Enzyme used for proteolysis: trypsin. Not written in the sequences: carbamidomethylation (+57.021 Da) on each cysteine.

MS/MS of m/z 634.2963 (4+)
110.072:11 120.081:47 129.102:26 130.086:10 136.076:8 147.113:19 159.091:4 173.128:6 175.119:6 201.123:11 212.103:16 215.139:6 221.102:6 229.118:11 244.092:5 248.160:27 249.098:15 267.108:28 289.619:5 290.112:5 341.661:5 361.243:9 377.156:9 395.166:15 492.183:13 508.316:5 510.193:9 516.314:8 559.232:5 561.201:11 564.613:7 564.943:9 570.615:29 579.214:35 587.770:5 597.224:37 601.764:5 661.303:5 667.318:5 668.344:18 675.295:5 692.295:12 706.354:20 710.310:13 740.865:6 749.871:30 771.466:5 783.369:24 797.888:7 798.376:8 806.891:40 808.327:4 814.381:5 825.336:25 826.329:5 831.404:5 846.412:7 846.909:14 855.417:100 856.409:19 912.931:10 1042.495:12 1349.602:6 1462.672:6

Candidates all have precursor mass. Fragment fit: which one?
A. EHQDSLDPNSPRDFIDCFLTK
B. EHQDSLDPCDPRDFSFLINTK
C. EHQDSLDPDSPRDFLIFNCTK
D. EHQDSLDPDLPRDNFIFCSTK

Which one? A, EHQDSLDPNSPRDFIDCFLTK.

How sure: secure, 99%
Peak annotations: 110.072 immonium H, 120.081 immonium F, 129.102 y1-18, 130.086 y1-17, 147.113 y1, 173.128 internal SL-28, 201.123 internal SL, 212.103 internal PN, 215.139 internal LT, 229.118 internal LD, 244.092 internal QD, 248.160 y2, 249.098 b2-18, 267.108 b2, 290.112 b5-18^2, 361.243 y3, 377.156 b3-18, 395.166 b3, 492.183 b4-18, 508.316 y4, 510.193 b4, 570.615 y14^3, 579.214 b5-18, 597.224 b5, 667.318 internal PNSPRD, 668.344 y5, 692.295 b6-18, 706.354 y11^2, 710.310 b6, 740.865 y12-18^2, 749.871 y12^2, 783.369 y6, 797.888 y13-18^2, 798.376 y13-17^2, 806.891 y13^2, 825.336 b7, 846.412 y14-18^2, 846.909 y14-17^2, 855.417 y14^2, 912.931 y15^2